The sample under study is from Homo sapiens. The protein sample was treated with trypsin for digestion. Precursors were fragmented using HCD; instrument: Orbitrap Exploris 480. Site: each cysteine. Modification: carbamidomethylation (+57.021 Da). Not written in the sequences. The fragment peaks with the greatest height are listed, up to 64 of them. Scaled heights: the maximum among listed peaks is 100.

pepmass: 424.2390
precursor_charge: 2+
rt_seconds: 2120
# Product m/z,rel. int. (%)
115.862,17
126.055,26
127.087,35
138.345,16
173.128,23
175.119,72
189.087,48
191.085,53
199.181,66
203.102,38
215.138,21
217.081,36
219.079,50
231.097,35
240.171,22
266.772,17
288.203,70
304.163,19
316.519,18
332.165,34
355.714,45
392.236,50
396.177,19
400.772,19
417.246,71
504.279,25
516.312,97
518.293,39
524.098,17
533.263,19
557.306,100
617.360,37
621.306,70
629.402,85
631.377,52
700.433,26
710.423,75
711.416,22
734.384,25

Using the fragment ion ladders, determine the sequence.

The precursor appears at m/z 424.2390 with charge 2+; its neutral mass is 846.463 Da.

y series, reading in from the C-terminus, initial value water plus a proton (19.018):
y1 175.119: +156.101 = R
y2 304.163: +129.044 = E
y3 417.246: +113.083 = L/I
y4 516.312: +99.066 = V
y5 629.402: +113.090 = L/I
y6 700.433: +71.031 = A
From the last y ion up to MH+: 147.04 = M(+15.99)

b ladder as read from the N-terminus, with a proton (1.007) as the base:
b2 219.079: +218.072 = possibly A + M(+15.99), or M + S
b3 332.165: +113.086 = L/I

M(ox)ALVLER, calculated mass 846.463 Da, is the peptide that was matched. The mass differences alone cannot distinguish L from I.

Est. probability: 99%
Labelled peaks:
- y1, 175.119
- a2, 191.085
- b2, 219.079
- y2, 304.163
- b3, 332.165
- y3, 417.246
- y4, 516.312
- y5, 629.402
- y6, 700.433